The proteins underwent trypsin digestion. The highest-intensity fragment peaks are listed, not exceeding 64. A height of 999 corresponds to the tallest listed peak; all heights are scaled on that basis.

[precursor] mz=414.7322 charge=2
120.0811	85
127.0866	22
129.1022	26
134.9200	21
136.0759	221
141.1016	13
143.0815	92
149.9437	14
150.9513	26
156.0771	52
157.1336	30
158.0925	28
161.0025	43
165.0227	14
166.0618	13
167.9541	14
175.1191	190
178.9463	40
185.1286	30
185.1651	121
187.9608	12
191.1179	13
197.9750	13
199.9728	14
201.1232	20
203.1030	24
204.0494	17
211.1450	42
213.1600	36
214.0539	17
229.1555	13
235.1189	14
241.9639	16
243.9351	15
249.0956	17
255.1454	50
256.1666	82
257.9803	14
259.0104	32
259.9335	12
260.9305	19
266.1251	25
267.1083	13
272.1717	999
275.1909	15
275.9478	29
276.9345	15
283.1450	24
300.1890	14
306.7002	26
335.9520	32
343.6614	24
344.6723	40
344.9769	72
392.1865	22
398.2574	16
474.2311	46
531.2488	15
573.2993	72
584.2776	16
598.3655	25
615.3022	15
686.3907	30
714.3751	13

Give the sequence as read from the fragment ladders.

The precursor at m/z 414.7322, charge 2+, has a neutral mass of 827.450 Da.

Here is the y series, read from the C-terminus and starting from water plus a proton (19.018):
y1 175.1191: +156.1013 = R
y2 272.1717: +97.0526 = P
y4 474.2311: +202.0594 = possibly A + M, or C + V, or D + S (order not shown)
y5 573.2993: +99.0682 = V
y6 686.3907: +113.0914 = L/I
MH+ - last y ion: 142.07 = possibly A + A

b ladder from the N-terminus, baseline proton = 1.007:
b2 143.0815: +142.0742 = possibly A + A
b3 256.1666: +113.0851 = L/I

Sequence with mass gaps: (142.0742 Da)LV(202.0594 Da)PR. L is written for L/I.

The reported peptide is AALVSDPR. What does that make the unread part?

The gap of 142.0742 is AA, calculated 142.074.
The gap of 202.0594 is SD, calculated 202.059.
Whole peptide: calculated 827.450 Da, measured 827.450.

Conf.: highly likely, 95%
Fragment annotation:
175.1191: y1
272.1717: y2
474.2311: y4
573.2993: y5
686.3907: y6
143.0815: b2
256.1666: b3
158.0925: y1-NH3
255.1454: y2-NH3
157.1336: int AL-CO
185.1286: int AL
185.1651: int LV-CO
213.1600: int LV